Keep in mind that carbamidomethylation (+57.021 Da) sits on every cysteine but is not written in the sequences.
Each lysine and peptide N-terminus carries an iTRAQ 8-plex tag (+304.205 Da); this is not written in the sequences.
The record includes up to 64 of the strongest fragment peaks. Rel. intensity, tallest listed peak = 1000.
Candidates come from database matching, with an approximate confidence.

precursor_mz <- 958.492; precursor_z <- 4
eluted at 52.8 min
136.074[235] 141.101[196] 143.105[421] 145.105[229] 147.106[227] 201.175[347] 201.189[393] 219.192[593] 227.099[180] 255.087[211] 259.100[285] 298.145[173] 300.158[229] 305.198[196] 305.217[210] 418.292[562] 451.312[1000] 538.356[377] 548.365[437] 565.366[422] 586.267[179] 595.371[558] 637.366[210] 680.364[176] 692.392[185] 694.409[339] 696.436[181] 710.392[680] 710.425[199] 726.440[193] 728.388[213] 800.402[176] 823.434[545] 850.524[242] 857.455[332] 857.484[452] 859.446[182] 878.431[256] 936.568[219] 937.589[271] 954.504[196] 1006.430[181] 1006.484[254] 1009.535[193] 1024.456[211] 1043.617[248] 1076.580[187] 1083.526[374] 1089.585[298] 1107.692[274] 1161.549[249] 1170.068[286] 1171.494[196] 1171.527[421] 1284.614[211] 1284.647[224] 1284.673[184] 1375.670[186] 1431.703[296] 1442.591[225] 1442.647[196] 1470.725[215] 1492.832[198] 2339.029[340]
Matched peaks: 451.312 y1 +K; 538.356 y2 +S; 595.371 y3 +G; 1492.832 y11; 418.292 b1 +I; 565.366 b2 +F; 694.409 b3 +E; 823.434 b4 +E; 954.504 b5 +M; 1083.526 b6 +E; 1442.647 b9 +DED; 1170.068 b14^2; 1431.703 b19^2; 692.392 y4-NH3; 1161.549 b14-NH3^2; 637.366 internal PALQNL
Call: IFEEMEDEDFTESKPALQNLFNGSK
Match probability: 99%
Modifications: only the fixed ones; Elemental formula: C149[13C]21H264N39[15N]3O55S; Monoisotopic mass: 3829.9488 Da; Matched intensity: 32%; Bonds covered: 12 of 24; Order not fixed by the main ion series: D7-D9, F10-K14, P15-N19, L20-N22

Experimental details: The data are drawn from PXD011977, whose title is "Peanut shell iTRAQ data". Species: Arachis hypogaea. Recorded for this sample: run type: fraction series; material: shell; extract: high-pH reversed-phase peptide fraction; itraq channels: mixed treatment conditions. Enzyme used for proteolysis: trypsin. The experiment used TripleTOF 5600 as its mass spectrometer.